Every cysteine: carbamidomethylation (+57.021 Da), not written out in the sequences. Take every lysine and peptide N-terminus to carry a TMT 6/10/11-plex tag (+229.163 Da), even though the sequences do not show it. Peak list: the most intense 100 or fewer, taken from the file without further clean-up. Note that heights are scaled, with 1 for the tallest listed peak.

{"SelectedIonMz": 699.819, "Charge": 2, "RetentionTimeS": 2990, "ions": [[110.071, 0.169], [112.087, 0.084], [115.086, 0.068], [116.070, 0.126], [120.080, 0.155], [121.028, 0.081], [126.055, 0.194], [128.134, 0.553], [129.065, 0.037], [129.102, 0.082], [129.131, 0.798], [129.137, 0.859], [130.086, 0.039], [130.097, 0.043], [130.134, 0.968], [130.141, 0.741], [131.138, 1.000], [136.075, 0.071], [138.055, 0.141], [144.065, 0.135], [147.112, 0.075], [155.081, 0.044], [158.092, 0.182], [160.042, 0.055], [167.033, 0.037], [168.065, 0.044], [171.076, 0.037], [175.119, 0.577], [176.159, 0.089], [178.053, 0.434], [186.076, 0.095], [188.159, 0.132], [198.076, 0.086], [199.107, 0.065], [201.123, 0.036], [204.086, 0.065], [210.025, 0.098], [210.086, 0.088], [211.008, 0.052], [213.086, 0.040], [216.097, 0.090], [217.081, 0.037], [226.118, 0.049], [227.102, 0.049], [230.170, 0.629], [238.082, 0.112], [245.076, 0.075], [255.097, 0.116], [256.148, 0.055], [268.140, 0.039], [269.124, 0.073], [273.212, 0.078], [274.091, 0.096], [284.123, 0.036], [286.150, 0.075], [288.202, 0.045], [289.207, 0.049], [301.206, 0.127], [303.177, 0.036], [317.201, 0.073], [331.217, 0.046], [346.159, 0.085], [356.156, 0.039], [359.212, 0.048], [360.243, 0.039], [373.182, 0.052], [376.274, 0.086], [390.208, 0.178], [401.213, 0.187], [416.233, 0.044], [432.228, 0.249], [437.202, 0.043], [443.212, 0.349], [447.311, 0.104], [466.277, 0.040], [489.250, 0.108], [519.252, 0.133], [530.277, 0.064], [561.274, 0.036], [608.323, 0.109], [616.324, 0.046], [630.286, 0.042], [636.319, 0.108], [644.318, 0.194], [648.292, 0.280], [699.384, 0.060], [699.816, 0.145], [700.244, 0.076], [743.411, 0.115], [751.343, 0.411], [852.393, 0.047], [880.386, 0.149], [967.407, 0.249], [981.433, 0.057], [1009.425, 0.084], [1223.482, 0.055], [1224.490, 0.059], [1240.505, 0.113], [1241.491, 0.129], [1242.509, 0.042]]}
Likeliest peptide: SDGFDEESQR [0.99]
PTMs: only the fixed ones
Chemical formula: C54[13C]4H88N15[15N]O24
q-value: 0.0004
Taxon: Homo sapiens
Stretches of unproven order: none
Ions assigned:
112.087,imm. R-NH3
120.080,imm. F
128.134,reporter ion
129.131,reporter ion
129.137,reporter ion
130.134,reporter ion
130.141,reporter ion
131.138,reporter ion
158.092,y1-NH3+
175.119,y1+
230.170,whole tag
286.150,y2-NH3+
289.207,a1+
303.177,y2+
317.201,b1+
373.182,y3-NH3+
390.208,y3+
432.228,b2+
489.250,b3+
519.252,y4+
608.323,a4+
630.286,y5-H2O+
636.319,b4+
648.292,y5+
699.816,precursor++
751.343,b5+
852.393,a6+
880.386,b6+
967.407,y8+
981.433,a7+
1009.425,b7+

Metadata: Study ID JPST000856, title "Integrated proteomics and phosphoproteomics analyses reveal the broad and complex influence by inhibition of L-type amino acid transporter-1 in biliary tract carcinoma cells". Source species: Homo sapiens. Conditions of this sample: strain: KKU-100; material: biliary tract cancer cells; extract: whole proteome. Cleaved with trypsin. Measurements were performed with Q Exactive as the instrument.